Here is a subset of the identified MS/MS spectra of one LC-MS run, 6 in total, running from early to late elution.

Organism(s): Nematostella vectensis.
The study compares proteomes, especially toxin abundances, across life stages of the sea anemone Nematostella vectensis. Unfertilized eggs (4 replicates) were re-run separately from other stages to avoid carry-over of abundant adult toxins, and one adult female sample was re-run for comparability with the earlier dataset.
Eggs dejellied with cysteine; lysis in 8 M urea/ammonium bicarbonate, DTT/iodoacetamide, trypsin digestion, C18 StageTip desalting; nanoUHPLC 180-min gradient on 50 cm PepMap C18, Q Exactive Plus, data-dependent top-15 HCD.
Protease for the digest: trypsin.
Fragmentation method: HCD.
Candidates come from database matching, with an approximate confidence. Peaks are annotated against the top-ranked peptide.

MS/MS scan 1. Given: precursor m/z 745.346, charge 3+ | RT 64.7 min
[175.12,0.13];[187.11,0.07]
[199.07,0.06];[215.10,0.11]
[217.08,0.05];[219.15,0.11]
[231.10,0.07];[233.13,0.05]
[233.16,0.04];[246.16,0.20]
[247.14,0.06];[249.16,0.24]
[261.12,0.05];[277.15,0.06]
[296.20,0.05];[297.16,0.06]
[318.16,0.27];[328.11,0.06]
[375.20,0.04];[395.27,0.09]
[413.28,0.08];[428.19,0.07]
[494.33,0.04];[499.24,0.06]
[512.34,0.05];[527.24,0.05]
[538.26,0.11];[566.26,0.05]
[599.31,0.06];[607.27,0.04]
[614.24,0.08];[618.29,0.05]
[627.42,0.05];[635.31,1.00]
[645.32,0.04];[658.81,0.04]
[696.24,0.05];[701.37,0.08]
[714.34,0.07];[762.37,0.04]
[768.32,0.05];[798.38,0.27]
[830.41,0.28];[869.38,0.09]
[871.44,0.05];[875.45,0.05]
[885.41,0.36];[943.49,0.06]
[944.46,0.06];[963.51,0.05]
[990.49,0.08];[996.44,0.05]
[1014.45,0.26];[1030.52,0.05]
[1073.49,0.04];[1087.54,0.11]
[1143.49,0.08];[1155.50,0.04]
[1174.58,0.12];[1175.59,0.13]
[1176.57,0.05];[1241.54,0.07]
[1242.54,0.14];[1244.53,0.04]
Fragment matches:
m/z 175.12: y1
m/z 199.07: int DT-H2O
m/z 217.08: int DT
m/z 231.10: int TE
m/z 246.16: y2
m/z 249.16: a2
m/z 261.12: y4-NH3(2+)
m/z 277.15: b2
m/z 318.16: y5(2+)
m/z 375.20: y3
m/z 538.26: y4
m/z 618.29: y5-NH3
m/z 635.31: y5
m/z 762.37: b7
m/z 798.38: y6
m/z 875.45: b8
m/z 885.41: y7
m/z 990.49: b9
m/z 996.44: y8-H2O
m/z 1014.45: y8
m/z 1143.49: y9
m/z 1244.53: y10
ID: YIKENGGIDTEESYPYEAR
Estimated confidence: confident

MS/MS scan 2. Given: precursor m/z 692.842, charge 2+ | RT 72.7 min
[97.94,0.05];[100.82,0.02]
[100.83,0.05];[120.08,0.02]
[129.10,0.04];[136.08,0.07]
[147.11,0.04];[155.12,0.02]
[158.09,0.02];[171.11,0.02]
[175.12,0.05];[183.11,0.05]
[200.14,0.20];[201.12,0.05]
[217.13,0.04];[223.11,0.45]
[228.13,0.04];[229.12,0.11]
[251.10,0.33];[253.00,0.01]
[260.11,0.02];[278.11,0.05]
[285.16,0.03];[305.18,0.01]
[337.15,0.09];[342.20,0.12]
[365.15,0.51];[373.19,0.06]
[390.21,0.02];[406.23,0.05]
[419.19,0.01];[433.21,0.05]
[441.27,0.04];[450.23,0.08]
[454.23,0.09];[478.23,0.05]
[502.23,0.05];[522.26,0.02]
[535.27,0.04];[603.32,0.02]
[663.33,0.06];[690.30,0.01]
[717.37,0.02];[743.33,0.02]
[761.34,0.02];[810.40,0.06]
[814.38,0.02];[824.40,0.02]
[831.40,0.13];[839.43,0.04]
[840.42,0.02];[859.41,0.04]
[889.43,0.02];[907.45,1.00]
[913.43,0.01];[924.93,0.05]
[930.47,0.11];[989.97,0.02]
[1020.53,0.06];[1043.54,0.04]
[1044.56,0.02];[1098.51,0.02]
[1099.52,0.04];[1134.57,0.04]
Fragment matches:
m/z 120.08: imm(F)
m/z 129.10: y1-H2O
m/z 136.08: imm(Y)
m/z 147.11: y1
m/z 200.14: y2-H2O
m/z 201.12: y2-NH3
m/z 223.11: a2
m/z 228.13: int NI
m/z 251.10: b2
m/z 278.11: int YN
m/z 305.18: y3
m/z 337.15: a3
m/z 365.15: b3
m/z 373.19: int PFQ
m/z 406.23: y4
m/z 450.23: a4
m/z 454.23: y8(2+)
m/z 478.23: b4
m/z 502.23: int PFQE
m/z 535.27: y5
m/z 663.33: y6
m/z 810.40: y7
m/z 889.43: y8-H2O
m/z 907.45: y8
m/z 1020.53: y9
m/z 1134.57: y10
ID: SYNIPFQETSAK
Estimated confidence: confident

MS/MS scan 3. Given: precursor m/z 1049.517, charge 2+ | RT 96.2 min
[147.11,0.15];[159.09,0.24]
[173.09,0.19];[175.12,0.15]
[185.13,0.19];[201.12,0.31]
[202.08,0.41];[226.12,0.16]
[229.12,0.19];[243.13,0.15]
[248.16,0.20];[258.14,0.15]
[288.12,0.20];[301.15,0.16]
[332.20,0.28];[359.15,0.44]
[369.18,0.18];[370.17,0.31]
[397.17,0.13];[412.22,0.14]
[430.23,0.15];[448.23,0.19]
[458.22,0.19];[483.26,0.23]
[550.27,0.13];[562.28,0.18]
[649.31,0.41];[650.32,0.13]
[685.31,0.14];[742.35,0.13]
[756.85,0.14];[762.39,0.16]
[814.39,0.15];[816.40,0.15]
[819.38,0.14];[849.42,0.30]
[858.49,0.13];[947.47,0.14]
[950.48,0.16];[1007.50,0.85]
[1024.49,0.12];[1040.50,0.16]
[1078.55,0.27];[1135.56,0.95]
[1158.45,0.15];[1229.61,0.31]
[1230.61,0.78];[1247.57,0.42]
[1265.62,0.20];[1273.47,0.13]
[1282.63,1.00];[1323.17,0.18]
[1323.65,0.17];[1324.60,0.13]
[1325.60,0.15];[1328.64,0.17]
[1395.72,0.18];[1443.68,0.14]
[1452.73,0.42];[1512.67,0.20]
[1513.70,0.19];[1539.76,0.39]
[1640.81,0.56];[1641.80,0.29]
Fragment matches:
m/z 147.11: y1
m/z 173.09: b2
m/z 201.12: int VT
m/z 202.08: int SN
m/z 226.12: b3-H2O
m/z 248.16: y2
m/z 258.14: int SGL
m/z 288.12: int TAD
m/z 359.15: b4
m/z 430.23: y4-H2O
m/z 458.22: b5
m/z 562.28: y5
m/z 649.31: y6
m/z 685.31: b8-H2O
m/z 762.39: y7
m/z 816.40: b9
m/z 849.42: y8
m/z 950.48: y9
m/z 1007.50: y10
m/z 1135.56: y12
m/z 1282.63: y13
m/z 1395.72: y14
m/z 1452.73: y15
m/z 1539.76: y16
m/z 1640.81: y17
ID: ATADVTSGLFGAGTSLSNAETK
Estimated confidence: confident

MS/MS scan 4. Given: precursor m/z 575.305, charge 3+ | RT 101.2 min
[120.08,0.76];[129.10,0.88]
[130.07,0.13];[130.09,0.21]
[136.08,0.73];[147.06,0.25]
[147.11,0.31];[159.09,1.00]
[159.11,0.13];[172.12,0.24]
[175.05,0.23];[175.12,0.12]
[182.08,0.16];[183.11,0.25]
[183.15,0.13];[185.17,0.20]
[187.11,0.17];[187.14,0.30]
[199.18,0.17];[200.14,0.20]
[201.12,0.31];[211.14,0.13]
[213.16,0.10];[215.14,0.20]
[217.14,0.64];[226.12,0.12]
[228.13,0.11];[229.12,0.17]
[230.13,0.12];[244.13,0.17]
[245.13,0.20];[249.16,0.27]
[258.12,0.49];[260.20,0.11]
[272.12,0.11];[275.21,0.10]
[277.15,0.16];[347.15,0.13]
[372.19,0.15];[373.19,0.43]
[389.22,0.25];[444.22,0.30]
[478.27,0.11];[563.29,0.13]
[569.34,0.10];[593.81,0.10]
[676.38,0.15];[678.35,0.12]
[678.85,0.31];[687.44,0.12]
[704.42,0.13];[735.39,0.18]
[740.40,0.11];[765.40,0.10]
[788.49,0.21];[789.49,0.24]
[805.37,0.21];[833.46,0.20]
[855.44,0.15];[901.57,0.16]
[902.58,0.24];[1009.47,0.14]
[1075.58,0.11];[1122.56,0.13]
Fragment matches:
m/z 129.10: y1-H2O
m/z 130.09: y1-NH3
m/z 136.08: imm(Y)
m/z 147.11: y1
m/z 217.14: a2
m/z 245.13: b2
m/z 275.21: y2
m/z 389.22: y3-NH3
m/z 593.81: y10-NH3(2+)
m/z 704.42: y6
m/z 740.40: y12(2+)
m/z 833.46: y7
m/z 1075.58: y9
ID: MLYLQEIEALNMKK
Estimated confidence: fairly confident

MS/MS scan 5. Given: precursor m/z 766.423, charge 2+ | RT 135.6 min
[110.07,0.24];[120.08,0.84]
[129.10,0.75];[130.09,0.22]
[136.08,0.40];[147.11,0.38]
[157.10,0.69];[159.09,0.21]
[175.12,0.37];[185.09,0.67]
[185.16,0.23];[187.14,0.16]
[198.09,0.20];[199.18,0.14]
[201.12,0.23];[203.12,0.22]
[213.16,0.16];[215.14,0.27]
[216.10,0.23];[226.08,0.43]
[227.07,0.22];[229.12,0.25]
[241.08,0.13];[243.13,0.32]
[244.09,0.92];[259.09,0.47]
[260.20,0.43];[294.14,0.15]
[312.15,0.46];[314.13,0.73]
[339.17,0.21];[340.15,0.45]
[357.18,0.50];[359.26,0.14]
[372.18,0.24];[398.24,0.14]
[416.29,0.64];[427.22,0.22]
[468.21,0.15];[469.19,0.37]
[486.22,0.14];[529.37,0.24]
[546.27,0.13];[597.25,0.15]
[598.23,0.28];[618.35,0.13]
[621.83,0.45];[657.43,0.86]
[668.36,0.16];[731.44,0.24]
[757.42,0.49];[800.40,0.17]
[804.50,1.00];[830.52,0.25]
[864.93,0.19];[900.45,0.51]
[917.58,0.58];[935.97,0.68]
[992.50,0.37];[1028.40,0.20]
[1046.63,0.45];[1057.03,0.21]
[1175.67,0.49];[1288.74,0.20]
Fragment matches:
m/z 120.08: imm(F)
m/z 129.10: y1-H2O
m/z 130.09: y1-NH3
m/z 147.11: y1
m/z 157.10: int GV
m/z 185.16: int VL-CO
m/z 201.12: int DI-CO
m/z 213.16: int VL
m/z 215.14: int IE-CO
m/z 216.10: a2
m/z 226.08: b2-H2O
m/z 227.07: b2-NH3
m/z 229.12: int DI
m/z 241.08: int EE-H2O
m/z 243.13: int IE
m/z 244.09: b2
m/z 259.09: int EE
m/z 260.20: y2
m/z 339.17: b3-H2O
m/z 340.15: b3-NH3
m/z 357.18: b3
m/z 359.26: y3
m/z 372.18: int IEE
m/z 416.29: y4
m/z 468.21: b4-H2O
m/z 469.19: b4-NH3
m/z 486.22: b4
m/z 529.37: y5
m/z 597.25: b5-H2O
m/z 598.23: b5-NH3
m/z 657.43: y7
m/z 757.42: p-H2O(2+)
m/z 804.50: y8
m/z 917.58: y9
m/z 1046.63: y10
m/z 1175.67: y11
m/z 1288.74: y12
ID: QDIEELFGAIGVLK
Estimated confidence: confident

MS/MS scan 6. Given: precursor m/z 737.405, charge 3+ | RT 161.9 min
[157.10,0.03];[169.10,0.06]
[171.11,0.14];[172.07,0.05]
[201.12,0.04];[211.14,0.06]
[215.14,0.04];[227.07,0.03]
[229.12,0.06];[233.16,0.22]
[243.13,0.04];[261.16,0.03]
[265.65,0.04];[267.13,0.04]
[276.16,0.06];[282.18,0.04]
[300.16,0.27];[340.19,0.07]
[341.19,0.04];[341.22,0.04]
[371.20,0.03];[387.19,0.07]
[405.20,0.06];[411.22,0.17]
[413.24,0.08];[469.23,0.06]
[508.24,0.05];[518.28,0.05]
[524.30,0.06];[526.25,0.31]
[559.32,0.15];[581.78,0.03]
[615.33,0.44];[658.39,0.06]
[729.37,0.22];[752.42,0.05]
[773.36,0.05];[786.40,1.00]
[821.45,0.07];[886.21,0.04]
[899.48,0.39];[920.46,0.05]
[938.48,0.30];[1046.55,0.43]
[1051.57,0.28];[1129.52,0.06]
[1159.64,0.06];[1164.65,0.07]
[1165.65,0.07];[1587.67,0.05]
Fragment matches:
m/z 169.10: int PA
m/z 171.11: b2
m/z 172.07: int GN
m/z 201.12: int DL-CO
m/z 211.14: int LP
m/z 215.14: int EL-CO
m/z 229.12: int DL
m/z 233.16: int LF-CO
m/z 243.13: int EL
m/z 261.16: int LF
m/z 276.16: y2
m/z 282.18: int LPA
m/z 300.16: b3
m/z 340.19: int ELP
m/z 387.19: y3-H2O
m/z 405.20: y3
m/z 411.22: int ELPA
m/z 413.24: b4
m/z 469.23: int PLEE
m/z 518.28: y4
m/z 526.25: int PALED
m/z 615.33: y5
m/z 729.37: y6
m/z 786.40: y7
m/z 899.48: y8
m/z 938.48: b9
m/z 1046.55: y9
m/z 1051.57: b10
m/z 1159.64: y10
m/z 1164.65: b11
m/z 1165.65: b11 iso1
ID: LGELPALEDLLFIGNPLEEK
Estimated confidence: confident